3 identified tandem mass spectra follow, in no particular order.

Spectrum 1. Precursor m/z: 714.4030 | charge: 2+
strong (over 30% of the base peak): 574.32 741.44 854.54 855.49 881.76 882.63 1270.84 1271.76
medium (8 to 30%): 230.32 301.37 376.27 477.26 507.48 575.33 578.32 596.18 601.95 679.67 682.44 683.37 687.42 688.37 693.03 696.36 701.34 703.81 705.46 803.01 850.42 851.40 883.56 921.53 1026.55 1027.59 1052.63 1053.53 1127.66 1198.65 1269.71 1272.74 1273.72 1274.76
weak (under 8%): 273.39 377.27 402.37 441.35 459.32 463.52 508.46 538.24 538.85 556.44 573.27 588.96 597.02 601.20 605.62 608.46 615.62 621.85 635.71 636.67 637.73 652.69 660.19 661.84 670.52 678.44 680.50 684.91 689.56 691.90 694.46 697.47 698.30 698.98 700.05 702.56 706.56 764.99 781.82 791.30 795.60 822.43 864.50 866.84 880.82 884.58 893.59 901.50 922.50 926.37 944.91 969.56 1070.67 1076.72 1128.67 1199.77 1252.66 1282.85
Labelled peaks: b1 at 301.37 | y1 at 376.27 | y1 M+1 at 377.27 | b2 at 402.37 | b3-H2O at 441.35 | b3 at 459.32 | y2 at 507.48 | y2 M+1 at 508.46 | b4 at 574.32 | b4 M+1 at 575.33 | y3 at 578.32 | b5 at 687.42 | b5 M+1 at 688.37 | p-H2O²⁺ at 705.46 | y4 at 741.44 | a6 at 822.43 | b6 at 850.42 | b6 M+1 at 851.40 | y5 at 854.54 | y5 M+1 at 855.49 | b7 at 921.53 | b7 M+1 at 922.50 | y6 at 969.56 | y7 at 1026.55 | y7 M+1 at 1027.59 | b8 at 1052.63 | b8 M+1 at 1053.53 | y8 at 1127.66 | y8 M+1 at 1128.67
ID: [TMT6plex]-ATGDIYAMK[TMT6plex]
Estimated confidence: 0.99
Mods: a TMT 6/10/11-plex tag on the N-terminus and a TMT 6/10/11-plex tag on K9
Monoisotopic mass: 1426.7896 Da
Protein match: Citron Rho-interacting kinase (CIT, O14578)

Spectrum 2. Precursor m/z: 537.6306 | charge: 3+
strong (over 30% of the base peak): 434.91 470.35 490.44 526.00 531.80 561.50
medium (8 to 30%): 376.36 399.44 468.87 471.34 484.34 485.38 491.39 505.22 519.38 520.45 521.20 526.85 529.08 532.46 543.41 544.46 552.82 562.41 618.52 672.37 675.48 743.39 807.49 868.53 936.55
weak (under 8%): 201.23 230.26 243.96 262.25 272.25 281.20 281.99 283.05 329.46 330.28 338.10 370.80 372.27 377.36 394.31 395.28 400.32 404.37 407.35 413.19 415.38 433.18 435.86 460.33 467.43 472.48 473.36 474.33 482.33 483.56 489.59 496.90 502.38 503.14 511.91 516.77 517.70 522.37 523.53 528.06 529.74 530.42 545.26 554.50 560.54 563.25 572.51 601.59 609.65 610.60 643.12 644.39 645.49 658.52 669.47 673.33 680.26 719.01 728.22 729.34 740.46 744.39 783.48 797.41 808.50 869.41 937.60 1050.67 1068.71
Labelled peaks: y1 at 376.36 | y1 M+1 at 377.36 | b6²⁺ at 468.87 | y2-NH3 at 473.36 | y2-NH3 M+1 at 474.33 | y6²⁺ at 484.34 | y2 at 490.44 | y2 M+1 at 491.39 | b7²⁺ at 526.00 | p-H2O³⁺ at 531.80 | y3-H2O at 543.41 | y3-H2O M+1 at 544.46 | y3 or b8²⁺ at 561.50 | b9²⁺ at 618.52 | b4 at 644.39 | b4 M+1 at 645.49 | y4 at 675.48 | b5 at 807.49 | b5 M+1 at 808.50 | b6 at 936.55 | b6 M+1 at 937.60 | b7 at 1050.67
ID: [TMT6plex]-SLVDYENANK[TMT6plex]
Estimated confidence: 0.90
Could also be: [TMT6plex]-NPLDAGAAEPIASR - 0.05
Different peptides fit this precursor.
Mods: a TMT 6/10/11-plex tag on the N-terminus and a TMT 6/10/11-plex tag on K10
Monoisotopic mass: 1609.8717 Da

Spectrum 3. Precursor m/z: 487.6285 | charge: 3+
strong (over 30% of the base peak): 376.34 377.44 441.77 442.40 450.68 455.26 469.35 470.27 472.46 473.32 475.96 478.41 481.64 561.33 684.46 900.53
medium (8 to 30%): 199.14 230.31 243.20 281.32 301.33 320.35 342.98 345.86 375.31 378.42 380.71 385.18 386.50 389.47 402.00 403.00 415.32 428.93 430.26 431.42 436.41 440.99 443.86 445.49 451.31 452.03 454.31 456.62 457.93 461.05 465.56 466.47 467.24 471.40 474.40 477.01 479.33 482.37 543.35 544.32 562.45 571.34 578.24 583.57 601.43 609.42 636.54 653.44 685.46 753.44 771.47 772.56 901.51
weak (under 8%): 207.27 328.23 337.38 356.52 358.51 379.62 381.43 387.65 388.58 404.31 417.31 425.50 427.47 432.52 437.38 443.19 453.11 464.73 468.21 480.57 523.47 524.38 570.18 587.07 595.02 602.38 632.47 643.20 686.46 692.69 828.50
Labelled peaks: y3²⁺ at 281.32 | b4²⁺ at 342.98 | y4²⁺ at 345.86 | y1 at 376.34 | b5²⁺ at 386.50 | y5²⁺ at 389.47 | b6-H2O²⁺ at 441.77 | b2 at 442.40 | b6²⁺ at 450.68 | y2-NH3 at 473.32 | y2-NH3 M+1 at 474.40 | p-H2O³⁺ at 481.64 | y3-NH3 at 544.32 | y3 at 561.33 | y3 M+1 at 562.45 | b3 at 571.34 | b4 at 684.46 | b4 M+1 at 685.46 | b5-H2O at 753.44 | b5 at 771.47 | b5 M+1 at 772.56 | b6 at 900.53 | b6 M+1 at 901.51
ID: [TMT6plex]-IVELSEANK[TMT6plex]
Estimated confidence: 0.99
Mods: a TMT 6/10/11-plex tag on the N-terminus and a TMT 6/10/11-plex tag on K9
Monoisotopic mass: 1459.8652 Da
Protein match: Citron Rho-interacting kinase (CIT, O14578)

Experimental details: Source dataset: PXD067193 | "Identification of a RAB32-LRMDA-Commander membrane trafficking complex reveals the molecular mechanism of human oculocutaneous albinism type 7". Species of origin: Homo sapiens. GFP-trap pulldowns from stably transduced cells; on-bead reduction, alkylation, trypsin digestion; TMT 10plex/TMTpro16 labelling, pooling, high-pH RP fractionation; nano-LC Orbitrap Fusion SPS-MS3 data-dependent acquisition; Proteome Discoverer quantification. The sample: material: GFP-trap pulldown from cultured cells; treatment: GFP-trap pull-down; method: TMT 10plex, high-pH fractionated, SPS-MS3, Proteome Discoverer result file. Protease for the digest: trypsin. The technique used to fragment the peptides was CID. Fragment masses are of low resolution, good to about 0.5 m/z.